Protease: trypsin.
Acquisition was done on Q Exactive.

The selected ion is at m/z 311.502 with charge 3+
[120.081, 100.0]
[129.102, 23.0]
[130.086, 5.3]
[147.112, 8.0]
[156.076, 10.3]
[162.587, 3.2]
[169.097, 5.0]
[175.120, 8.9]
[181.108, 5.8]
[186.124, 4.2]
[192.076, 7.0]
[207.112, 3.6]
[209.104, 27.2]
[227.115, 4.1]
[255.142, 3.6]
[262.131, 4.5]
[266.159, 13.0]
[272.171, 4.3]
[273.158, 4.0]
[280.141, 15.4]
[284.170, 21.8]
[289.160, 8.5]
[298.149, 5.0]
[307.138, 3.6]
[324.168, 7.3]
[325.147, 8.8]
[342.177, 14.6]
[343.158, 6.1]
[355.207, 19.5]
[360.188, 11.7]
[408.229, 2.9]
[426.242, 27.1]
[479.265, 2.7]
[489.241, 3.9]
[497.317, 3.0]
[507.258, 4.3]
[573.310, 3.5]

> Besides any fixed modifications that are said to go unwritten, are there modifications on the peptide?
No modifications to list.

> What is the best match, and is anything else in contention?
KGSSFAAHK (0.99)

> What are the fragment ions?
[(120.081, "imm F"), (209.104, "internal AH"), (426.242, "y4"), (129.102, "y1-18"), (284.170, "y2"), (355.207, "y3"), (280.141, "internal AAH"), (342.177, "b4-18"), (266.159, "y2-18"), (360.188, "b4"), (147.112, "y1"), (343.158, "b4-17"), (181.108, "internal AH-28"), (130.086, "y1-17"), (169.097, "b2-17"), (507.258, "b5"), (186.124, "b2"), (273.158, "b3"), (489.241, "b5-18"), (255.142, "b3-18"), (573.310, "y5")]

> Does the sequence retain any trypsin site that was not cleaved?
Missed cleavages: 1; C-terminal to K1.

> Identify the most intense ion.
m/z 120.081 represents imm F, namely the immonium ion of phenylalanine.

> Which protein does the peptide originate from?
Regulator of microtubule dynamics protein 1 (Rmdn1, Q4G069), residues 157 to 165.